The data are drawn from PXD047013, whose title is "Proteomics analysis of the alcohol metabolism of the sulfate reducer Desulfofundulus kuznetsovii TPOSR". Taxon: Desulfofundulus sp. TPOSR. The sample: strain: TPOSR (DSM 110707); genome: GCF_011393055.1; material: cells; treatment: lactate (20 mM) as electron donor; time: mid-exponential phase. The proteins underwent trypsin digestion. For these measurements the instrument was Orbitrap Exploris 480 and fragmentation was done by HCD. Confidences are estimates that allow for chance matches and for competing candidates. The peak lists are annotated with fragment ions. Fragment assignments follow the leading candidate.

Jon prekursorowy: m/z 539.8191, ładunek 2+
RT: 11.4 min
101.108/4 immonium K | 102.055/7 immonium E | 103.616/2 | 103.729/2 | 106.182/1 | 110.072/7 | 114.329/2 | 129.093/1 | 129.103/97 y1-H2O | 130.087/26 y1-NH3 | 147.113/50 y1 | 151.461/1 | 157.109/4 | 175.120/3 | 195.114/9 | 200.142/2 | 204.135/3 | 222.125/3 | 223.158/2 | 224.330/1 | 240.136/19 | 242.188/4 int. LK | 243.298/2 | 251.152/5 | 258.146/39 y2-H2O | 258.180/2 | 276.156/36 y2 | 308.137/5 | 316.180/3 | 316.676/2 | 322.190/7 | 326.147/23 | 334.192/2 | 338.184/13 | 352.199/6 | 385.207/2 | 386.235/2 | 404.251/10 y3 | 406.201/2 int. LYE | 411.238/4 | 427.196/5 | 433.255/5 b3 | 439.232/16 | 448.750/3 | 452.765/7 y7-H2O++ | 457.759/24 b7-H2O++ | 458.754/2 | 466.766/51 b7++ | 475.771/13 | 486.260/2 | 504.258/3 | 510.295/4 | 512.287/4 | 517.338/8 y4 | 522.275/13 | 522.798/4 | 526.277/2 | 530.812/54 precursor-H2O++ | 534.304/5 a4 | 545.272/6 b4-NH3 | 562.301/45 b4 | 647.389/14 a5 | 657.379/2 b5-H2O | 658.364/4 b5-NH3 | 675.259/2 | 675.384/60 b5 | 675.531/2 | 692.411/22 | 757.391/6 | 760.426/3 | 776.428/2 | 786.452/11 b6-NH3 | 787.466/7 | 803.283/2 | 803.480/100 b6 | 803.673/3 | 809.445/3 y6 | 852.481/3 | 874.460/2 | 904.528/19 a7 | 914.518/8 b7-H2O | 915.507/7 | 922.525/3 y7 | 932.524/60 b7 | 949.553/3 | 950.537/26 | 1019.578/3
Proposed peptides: {"RLYELKEK": "99%"}
Mods: none | Calculated mass: 1077.6182 Da | Bond coverage: 7 of 7 | Source protein: TRAP-type C4-dicarboxylate transport system, substrate-binding protein (SAMN02745219_00230, A0A1M6APT6)